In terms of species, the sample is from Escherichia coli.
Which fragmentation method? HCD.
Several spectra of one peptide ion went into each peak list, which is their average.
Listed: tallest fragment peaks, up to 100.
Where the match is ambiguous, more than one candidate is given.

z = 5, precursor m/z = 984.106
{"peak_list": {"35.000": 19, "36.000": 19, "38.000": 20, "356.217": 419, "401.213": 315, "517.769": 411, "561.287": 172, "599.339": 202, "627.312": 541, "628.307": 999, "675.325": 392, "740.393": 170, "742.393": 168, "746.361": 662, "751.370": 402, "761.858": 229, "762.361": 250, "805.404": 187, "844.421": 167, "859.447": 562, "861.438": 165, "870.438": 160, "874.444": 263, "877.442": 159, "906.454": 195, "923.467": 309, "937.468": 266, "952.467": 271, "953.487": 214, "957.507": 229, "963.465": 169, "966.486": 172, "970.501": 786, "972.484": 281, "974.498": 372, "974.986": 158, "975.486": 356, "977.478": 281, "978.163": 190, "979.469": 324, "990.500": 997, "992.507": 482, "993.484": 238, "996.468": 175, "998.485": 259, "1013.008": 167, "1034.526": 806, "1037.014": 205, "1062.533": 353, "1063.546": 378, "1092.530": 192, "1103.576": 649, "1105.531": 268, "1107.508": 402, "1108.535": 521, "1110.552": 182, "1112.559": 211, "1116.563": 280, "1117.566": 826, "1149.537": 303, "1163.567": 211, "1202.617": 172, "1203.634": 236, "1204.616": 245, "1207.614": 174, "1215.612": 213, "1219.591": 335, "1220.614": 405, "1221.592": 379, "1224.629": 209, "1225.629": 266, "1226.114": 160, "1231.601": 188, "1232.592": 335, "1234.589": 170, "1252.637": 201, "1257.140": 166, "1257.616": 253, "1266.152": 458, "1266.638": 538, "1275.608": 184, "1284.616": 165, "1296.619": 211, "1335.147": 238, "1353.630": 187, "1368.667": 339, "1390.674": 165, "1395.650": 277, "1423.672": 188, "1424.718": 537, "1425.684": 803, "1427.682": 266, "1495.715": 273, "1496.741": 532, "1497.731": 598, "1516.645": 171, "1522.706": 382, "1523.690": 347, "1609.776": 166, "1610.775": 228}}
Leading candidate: ETIELAEQVNHTEVHLVGAYPVTPINIAIELPEFDPSVYNDAIR [0.90]
PTMs: none; Chemical formula: C222H343N55O71; Share of listed intensity explained: 31%; Bond coverage: 12 of 43; Protein: Universal stress protein E (uspE, P0AAC0); Protein's organism: Escherichia coli; Stretches of unproven order: E1-Y20, P21-V22, P24-N26, A28-L31, S37-V38, Y39-R44
Ion assignments:
* 751.370 = y6+
* 937.468 = y8+
* 1034.526 = y9+
* 517.769 = y9++
* 1149.537 = y10+
* 1296.619 = y11+
* 1425.684 = y12+
* 1522.706 = y13+
* 761.858 = y13++
* 974.986 = y17++
* 1117.566 = b20++
* 1215.612 = b22++
* 1266.152 = b23++
* 844.421 = b23+++
* 952.467 = b26+++
* 1207.614 = b33+++
* 966.486 = y17-NH3++
* 996.468 = b9-NH3+
* 1110.552 = b10-NH3+
* 963.465 = b17-NH3++
* 1108.535 = b20-H2O++
* 1257.140 = b23-H2O++
* 1257.616 = b23-NH3++
* 356.217 = internal IEL
* 762.361 = y13++ isotope
* 975.486 = y17++ isotope
* 1266.638 = b23++ isotope
* 1523.690 = y13+ isotope